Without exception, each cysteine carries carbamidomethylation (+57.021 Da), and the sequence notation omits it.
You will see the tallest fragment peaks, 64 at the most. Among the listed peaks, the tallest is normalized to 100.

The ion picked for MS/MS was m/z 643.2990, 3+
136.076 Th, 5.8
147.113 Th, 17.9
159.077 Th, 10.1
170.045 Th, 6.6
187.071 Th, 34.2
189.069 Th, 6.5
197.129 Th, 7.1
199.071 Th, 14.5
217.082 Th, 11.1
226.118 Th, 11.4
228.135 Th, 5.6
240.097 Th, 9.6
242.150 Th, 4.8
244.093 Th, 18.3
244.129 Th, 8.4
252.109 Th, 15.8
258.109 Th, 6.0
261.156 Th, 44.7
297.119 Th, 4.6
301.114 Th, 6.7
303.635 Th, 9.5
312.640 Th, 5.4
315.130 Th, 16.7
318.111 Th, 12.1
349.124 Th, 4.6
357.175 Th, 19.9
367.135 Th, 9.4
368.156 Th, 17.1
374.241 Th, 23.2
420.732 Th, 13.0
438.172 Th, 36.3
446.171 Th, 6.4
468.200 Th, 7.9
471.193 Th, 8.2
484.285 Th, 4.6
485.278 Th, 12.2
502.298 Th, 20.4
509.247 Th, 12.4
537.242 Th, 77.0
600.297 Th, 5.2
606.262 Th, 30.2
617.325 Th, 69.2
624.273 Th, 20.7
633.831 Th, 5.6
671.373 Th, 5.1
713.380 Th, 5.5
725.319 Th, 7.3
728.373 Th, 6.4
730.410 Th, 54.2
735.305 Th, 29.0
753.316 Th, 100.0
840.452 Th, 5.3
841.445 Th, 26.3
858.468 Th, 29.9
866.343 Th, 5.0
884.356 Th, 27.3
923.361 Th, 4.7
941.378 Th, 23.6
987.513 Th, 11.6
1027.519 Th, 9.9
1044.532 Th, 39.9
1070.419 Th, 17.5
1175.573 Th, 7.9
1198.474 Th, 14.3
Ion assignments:
753.316 b7
537.242 b5
617.325 y5
730.410 y6
261.156 y2
1044.532 y9
438.172 b4
187.071 internal DA
606.262 b6-H2O
858.468 y7
735.305 b7-H2O
884.356 b8
841.445 y7-NH3
941.378 b9
374.241 y3
624.273 b6
502.298 y4
357.175 internal QID
244.093 internal DQ
147.113 y1
1070.419 b10
368.156 b7-H2O²⁺
315.130 internal GEQ
252.109 b2
199.071 internal SE-H2O
1198.474 b11
420.732 y7-H2O²⁺
509.247 a5
318.111 internal EMG
987.513 y8
217.082 internal SE
159.077 internal DA-CO
240.097 internal EQ-H2O
303.635 b6-H2O²⁺
367.135 b3
244.129 y2-NH3
471.193 b9²⁺
1175.573 y10
725.319 a7
301.114 internal NDA
189.069 internal MG
446.171 internal MGEQ
258.109 internal EQ
228.135 internal LN
713.380 y6-NH3
312.640 b6²⁺
840.452 y7-H2O
600.297 y5-NH3
866.343 b8-H2O
242.150 internal QI
923.361 b9-H2O
349.124 b3-H2O
297.119 internal GEQ-H2O
484.285 y4-H2O
Peptide: HNDAVSEMGEQIDQLNK
Chance of being right: 99%
Competing matches: none
Modifications: none
Calculated monoisotopic mass: 1926.8742 Da
Error: +0.5 ppm
Explained intensity: 93%
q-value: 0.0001
Protein: Myosin heavy chain, muscle (PSYICH_LOCUS1747, A0A9P0CBR1)
Position in protein: 1193-1209
Organism: Psylliodes chrysocephalus
Residues whose order the peaks leave open: H1-N2

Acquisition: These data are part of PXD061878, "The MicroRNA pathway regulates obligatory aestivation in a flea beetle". Source species: Psylliodes chrysocephalus. Proteolysis: trypsin. The spectra come from Q Exactive, and fragmentation was by HCD.